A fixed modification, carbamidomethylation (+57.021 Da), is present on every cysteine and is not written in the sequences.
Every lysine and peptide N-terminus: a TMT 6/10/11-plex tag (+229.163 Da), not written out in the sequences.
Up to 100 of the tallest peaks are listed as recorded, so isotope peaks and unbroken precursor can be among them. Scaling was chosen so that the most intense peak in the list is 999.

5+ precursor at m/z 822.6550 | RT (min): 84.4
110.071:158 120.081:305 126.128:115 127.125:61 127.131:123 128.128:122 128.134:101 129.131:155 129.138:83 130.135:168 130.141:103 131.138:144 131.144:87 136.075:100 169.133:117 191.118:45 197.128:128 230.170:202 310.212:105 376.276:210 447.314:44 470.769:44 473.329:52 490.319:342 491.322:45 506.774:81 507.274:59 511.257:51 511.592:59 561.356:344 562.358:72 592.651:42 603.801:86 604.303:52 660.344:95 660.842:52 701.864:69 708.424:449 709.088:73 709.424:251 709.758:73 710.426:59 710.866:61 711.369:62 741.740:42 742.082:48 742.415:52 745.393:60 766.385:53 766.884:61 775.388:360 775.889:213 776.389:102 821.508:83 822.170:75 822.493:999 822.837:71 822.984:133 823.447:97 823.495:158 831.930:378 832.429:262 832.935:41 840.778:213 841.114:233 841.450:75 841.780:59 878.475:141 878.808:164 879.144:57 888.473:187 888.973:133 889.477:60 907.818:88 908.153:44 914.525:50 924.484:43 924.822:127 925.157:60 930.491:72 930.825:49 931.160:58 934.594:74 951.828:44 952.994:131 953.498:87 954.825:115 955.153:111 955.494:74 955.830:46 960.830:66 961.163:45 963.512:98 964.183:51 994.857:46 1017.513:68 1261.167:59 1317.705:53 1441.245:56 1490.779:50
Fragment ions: 120.081 = Imm-F, 126.128 = reporter ion, 127.125 = reporter ion, 127.131 = reporter ion, 128.128 = reporter ion, 128.134 = reporter ion, 129.131 = reporter ion, 129.138 = reporter ion, 130.135 = reporter ion, 130.141 = reporter ion, 131.138 = reporter ion, 131.144 = reporter ion, 169.133 = internal VP-CO, 197.128 = internal VP, 230.170 = intact tag, 310.212 = internal PVL, 376.276 = y1, 490.319 = y2, 491.322 = y2 isotope, 561.356 = y3, 562.358 = y3 isotope, 603.801 = b8^2+, 604.303 = b8^2+ isotope, 660.344 = b9^2+, 660.842 = b9^2+ isotope, 701.864 = b10-H2O^2+, 708.424 = y4, 709.424 = y4 isotope, 710.426 = y4 2nd isotope, 710.866 = b10^2+, 711.369 = b10^2+ isotope, 745.393 = internal EEEK, 766.385 = b11-H2O^2+, 766.884 = b11-H2O^2+ isotope, 775.388 = b11^2+, 775.889 = b11^2+ isotope, 776.389 = b11^2+ 2nd isotope, 831.930 = b12^2+, 832.429 = b12^2+ isotope, 832.935 = b12^2+ 2nd isotope, 840.778 = b17^3+, 841.114 = b17^3+ isotope, 841.450 = b17^3+ 2nd isotope, 841.780 = b17^3+ 3rd isotope, 878.475 = b18^3+, 878.808 = b18^3+ isotope, 879.144 = b18^3+ 2nd isotope, 888.473 = b13^2+, 888.973 = b13^2+ isotope, 889.477 = b13^2+ 2nd isotope, 934.594 = y6, 952.994 = b14^2+, 953.498 = b14^2+ isotope, 960.830 = b20^3+, 961.163 = b20^3+ isotope, 1017.513 = b15^2+
ID: RFEETGQELTELLEEEKLSCVPVLIFANK (very strong)
Molecular formula: C176[13C]12H305N40[15N]3O56S
Calculated mass: 4108.2375 Da
Precursor mass error: +0.3 ppm
Share of listed intensity explained: 66%
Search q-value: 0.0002
Taxon: Mus musculus
Measured neutral mass: 4108.239 Da

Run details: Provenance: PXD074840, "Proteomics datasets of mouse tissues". The sample was prepared from Mus musculus. Recorded for this sample: strain: C57BL/6N; sex: male and female mixed in TMT set. The protein sample was treated with trypsin for digestion. Run on Orbitrap Exploris 240, fragmented with HCD.